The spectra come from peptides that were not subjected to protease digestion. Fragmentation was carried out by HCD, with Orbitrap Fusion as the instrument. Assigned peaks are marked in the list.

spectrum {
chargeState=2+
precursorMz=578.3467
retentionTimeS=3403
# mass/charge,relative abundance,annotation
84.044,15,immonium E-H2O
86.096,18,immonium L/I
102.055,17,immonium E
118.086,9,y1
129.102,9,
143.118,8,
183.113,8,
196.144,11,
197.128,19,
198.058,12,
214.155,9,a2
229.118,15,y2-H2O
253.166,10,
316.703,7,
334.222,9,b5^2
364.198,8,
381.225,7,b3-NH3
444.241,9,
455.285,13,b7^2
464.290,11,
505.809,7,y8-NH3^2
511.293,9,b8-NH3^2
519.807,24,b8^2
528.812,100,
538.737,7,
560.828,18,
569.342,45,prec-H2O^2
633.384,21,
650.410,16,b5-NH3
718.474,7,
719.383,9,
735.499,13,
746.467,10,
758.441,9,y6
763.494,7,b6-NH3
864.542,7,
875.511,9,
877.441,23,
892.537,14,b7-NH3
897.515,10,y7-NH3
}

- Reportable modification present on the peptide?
  No, none to report.

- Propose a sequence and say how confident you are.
  QLRLRLEEV
Conf.: firm

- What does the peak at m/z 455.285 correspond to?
  Peak at m/z 455.285, assigned b7^2: the first 7 residues (QLRLRLE), charge 2+.

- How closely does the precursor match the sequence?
  m/z (calc) = 578.3459; error = +1.5 ppm.